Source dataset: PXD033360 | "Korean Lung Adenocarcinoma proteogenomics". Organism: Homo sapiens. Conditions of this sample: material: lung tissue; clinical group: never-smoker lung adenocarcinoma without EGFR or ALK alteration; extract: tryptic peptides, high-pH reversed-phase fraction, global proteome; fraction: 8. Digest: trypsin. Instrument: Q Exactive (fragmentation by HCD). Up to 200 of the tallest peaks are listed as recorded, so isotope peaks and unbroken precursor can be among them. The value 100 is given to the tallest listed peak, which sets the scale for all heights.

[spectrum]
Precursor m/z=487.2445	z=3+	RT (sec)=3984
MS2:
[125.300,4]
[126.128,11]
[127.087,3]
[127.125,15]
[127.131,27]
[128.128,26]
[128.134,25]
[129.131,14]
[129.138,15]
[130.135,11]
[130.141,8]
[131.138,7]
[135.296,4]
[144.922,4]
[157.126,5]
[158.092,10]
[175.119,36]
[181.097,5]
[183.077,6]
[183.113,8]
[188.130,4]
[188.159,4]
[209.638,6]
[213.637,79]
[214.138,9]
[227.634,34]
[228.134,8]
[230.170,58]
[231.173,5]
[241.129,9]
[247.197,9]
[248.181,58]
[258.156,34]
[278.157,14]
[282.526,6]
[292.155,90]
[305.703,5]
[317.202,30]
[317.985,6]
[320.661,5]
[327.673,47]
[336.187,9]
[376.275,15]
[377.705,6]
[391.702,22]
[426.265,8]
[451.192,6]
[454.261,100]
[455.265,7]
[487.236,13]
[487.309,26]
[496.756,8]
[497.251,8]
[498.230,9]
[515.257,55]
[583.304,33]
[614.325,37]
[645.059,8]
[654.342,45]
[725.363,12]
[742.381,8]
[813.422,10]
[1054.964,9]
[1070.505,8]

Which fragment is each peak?
175.119 y1 +R | 451.192 y3 +EM[Oxidation] | 317.202 b1 +[TMT6plex]-S | 454.261 b2 +H | 227.634 b2^2+ | 583.304 b3 +E | 292.155 b3^2+ | 654.342 b4 +A | 327.673 b4^2+ | 391.702 b5^2+ +Q | 158.092 y1-17 | 258.156 y2-64 | 515.257 y4-64 | 614.325 y5-64 | 742.381 y6-64 | 813.422 y7-64 | 496.756 b7-17^2+ | 426.265 a2 | 228.134 int QV | 230.170 cleaved tag | 126.128 tag reporter | 127.125 tag reporter | 127.131 tag reporter | 128.128 tag reporter | 128.134 tag reporter | 129.131 tag reporter | 129.138 tag reporter | 130.135 tag reporter | 130.141 tag reporter | 131.138 tag reporter | 231.173 cleaved tag iso1 | 455.265 b2 iso1

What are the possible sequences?
[TMT6plex]-SHEAQVQEM[Oxidation]R (confident, 99%)

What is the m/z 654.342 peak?
m/z 654.342, ion b4, the first 4 residues (SHEA), charge 1+.